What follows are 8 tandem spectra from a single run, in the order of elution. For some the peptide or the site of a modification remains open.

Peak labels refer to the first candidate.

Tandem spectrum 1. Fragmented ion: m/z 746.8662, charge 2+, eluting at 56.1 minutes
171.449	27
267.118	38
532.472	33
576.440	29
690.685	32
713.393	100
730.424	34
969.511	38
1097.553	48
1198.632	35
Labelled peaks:
- 267.118: a2
- 713.393: y6
- 969.511: y8
- 1097.553: y9
- 1198.632: y10
Possible sequences:
1. M(ox)FTQQQPQELAR - 0.90

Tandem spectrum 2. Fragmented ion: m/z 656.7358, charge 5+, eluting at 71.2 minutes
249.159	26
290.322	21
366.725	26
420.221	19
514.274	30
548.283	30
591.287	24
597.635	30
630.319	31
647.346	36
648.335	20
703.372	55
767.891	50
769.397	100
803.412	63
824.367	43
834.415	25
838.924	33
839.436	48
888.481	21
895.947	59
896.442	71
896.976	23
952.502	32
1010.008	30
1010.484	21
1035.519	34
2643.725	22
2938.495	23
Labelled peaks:
- 514.274: y5
- 597.635: y18(3+)
- 630.319: b5-NH3
- 647.346: b5
- 703.372: y14(2+)
- 767.891: y15(2+)
- 769.397: y8
- 803.412: y16(2+)
- 838.924: y17(2+)
- 888.481: b7
- 895.947: y18(2+)
- 896.442: y18(2+) M+1
- 952.502: y19(2+)
- 1010.008: y20(2+)
- 1035.519: b30(3+)
Possible sequences:
1. KIYQNIQDGSLDLNAAESGVQHKPSAPQGGR with an M+1 precursor - 0.70
2. KIYQNIQDGSLDLDAAESGVQHKPSAPQGGR - 0.20
Another sequence also explains some of the peaks.

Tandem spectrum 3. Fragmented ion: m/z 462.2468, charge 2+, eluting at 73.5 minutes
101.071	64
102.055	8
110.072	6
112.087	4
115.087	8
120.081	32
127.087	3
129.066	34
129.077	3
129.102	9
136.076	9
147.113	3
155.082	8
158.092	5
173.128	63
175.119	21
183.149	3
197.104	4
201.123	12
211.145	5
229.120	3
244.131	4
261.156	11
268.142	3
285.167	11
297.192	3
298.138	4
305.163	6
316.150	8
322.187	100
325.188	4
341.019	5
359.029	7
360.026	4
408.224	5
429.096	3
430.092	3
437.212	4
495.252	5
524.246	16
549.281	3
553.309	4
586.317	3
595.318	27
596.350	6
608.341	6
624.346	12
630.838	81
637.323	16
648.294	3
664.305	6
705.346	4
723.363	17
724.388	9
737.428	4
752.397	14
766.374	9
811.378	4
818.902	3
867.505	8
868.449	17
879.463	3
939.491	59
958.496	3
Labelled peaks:
- 120.081: F immonium
- 129.102: y1-H2O
- 147.113: y1
- 173.128: a2
- 201.123: b2
- 244.131: y2-NH3
- 261.156: y2
- 298.138: b3-H2O
- 316.150: b3
- 408.224: y3
- 495.252: y4
- 608.341: y5
- 723.363: y6
Possible sequences:
1. SLDLSFNK - 0.99

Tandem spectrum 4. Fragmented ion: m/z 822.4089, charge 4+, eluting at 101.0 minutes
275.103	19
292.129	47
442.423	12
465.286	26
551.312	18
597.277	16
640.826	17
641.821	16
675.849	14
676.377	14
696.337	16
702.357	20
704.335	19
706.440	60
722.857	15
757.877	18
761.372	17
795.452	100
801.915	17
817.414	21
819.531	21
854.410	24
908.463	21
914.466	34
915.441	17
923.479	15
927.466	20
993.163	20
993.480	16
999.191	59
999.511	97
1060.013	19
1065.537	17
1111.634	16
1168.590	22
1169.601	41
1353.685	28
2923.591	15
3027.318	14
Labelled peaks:
- 275.103: b2-NH3
- 292.129: b2
- 551.312: y5
- 908.463: y8
- 1060.013: b19(2+)
- 1168.590: y10
- 1353.685: y12
Possible sequences:
1. YQPEGGRDAISIFHYAKGQPYIDEVGTFK - 0.60

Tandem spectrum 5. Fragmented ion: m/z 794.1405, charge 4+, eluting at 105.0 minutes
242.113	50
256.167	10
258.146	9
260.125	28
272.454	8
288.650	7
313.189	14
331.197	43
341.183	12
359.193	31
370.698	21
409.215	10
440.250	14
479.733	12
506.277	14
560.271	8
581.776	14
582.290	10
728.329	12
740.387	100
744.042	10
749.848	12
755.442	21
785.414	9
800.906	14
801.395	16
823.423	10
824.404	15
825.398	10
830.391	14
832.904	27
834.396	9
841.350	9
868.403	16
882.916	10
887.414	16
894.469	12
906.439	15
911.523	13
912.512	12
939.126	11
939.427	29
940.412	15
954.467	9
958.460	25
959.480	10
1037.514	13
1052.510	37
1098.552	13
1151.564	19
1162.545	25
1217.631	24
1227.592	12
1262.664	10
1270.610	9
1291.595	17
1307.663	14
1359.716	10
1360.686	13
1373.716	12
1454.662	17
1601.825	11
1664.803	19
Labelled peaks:
- 242.113: b3-H2O
- 256.167: int(GVV)
- 258.146: int(TGV)
- 260.125: b3
- 331.197: a4
- 341.183: b4-H2O
- 359.193: b4
- 370.698: y6(2+)
- 440.250: b5-H2O
- 479.733: y8(2+)
- 506.277: y4
- 560.271: int(PIYEG)
- 581.776: y10(2+)
- 740.387: y6
- 800.906: y14-CH4SO(2+)
- 823.423: y7-CH4SO
- 832.904: y14(2+)
- 868.403: y24(3+)
- 887.414: y7
- 894.469: y8-CH4SO
- 939.126: y26(3+)
- 958.460: y8
- 1098.552: y10-CH4SO
- 1162.545: y10
- 1227.592: y11-CH4SO
- 1291.595: y11
- 1454.662: y12
- 1664.803: y14
Possible sequences:
1. TTGVVLDSGDGVTHAVPIYEGFAM(ox)PHSIMR - 0.90

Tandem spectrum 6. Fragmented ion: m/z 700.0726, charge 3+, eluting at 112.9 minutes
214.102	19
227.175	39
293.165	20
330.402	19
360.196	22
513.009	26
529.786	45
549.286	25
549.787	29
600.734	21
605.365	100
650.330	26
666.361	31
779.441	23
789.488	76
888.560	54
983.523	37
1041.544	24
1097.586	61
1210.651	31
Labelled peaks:
- 227.175: b2
- 549.286: b10(2+)
- 549.787: b10(2+) M+1
- 605.365: y5
- 789.488: y7
- 888.560: y8
- 983.523: b9
- 1097.586: b10
- 1210.651: b11
Possible sequences:
1. LLAYHVSAQNLVAIPVYVK - 0.90

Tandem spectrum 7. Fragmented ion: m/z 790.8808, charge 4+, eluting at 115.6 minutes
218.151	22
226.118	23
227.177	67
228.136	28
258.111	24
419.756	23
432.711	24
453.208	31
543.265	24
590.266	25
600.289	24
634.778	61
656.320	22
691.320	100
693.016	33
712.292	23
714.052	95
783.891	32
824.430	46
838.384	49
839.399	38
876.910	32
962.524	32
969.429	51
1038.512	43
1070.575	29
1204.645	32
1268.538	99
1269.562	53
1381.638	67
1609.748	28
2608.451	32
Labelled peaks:
- 226.118: int(PQ)
- 227.177: b2
- 228.136: int(NL)
- 258.111: int(ADA)
- 453.208: y3
- 543.265: b9(2+)
- 590.266: y4
- 634.778: y10(2+)
- 691.320: y5
- 838.384: y6
- 969.429: y7
- 1038.512: y18(2+)
- 1268.538: y10
- 1381.638: y11
Possible sequences:
1. LLEM(ox)NLM(ox)HAPQVADAILGNQMFTHYDR - 0.90

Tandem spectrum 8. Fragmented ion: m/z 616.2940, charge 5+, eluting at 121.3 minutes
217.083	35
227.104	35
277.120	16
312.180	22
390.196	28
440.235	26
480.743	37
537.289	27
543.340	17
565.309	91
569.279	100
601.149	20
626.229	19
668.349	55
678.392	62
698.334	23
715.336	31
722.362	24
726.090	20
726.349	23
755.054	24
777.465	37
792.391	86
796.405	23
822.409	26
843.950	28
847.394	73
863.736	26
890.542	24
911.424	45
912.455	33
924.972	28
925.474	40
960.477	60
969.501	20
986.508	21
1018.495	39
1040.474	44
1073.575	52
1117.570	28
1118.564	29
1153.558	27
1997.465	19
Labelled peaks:
- 312.180: y2
- 390.196: y6-NH3(2+)
- 440.235: y3
- 569.279: y4
- 668.349: y5
- 715.336: y11(2+)
- 796.405: y6
- 822.409: y13(2+)
- 911.424: y7
- 1040.474: y8
- 1153.558: y9
Possible sequences:
1. ASESDAEIKDMKETIFELEDQVEQHR - 0.90

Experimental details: Source species: Mus musculus. The proteins were cleaved with trypsin. Instrument = Orbitrap Exploris 480; fragmentation = HCD.